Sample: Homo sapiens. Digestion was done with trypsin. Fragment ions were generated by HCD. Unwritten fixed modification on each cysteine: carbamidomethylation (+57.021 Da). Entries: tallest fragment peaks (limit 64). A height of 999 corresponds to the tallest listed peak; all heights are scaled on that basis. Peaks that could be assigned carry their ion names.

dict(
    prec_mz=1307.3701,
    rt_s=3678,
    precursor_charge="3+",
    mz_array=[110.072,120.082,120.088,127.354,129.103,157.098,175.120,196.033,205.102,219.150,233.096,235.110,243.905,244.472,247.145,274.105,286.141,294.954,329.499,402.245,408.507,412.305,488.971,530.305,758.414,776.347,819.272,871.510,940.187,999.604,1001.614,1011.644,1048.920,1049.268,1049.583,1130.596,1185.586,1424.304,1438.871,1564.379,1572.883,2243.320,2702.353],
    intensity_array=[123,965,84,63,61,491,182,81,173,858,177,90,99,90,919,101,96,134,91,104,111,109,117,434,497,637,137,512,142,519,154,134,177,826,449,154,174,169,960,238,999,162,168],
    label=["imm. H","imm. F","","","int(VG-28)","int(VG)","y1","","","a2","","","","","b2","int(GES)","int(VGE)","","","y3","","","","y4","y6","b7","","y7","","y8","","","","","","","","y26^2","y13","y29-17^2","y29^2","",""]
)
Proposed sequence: VFVGEEDPEAESVTLRVTGESHIGGVLLKIVEQINR [90%]
Modifications: none
Elemental formula: C172H283N47O57
Calculated monoisotopic mass: 3919.0691 Da
Error: +4.9 ppm
Intensity explained: 68%
Bond coverage: 10 of 35
Taxon: Homo sapiens
Stretches of unproven order: V1-F2, V3-D7, P8-A10, E11-I23, G24-L28, V31-E32, I34-N35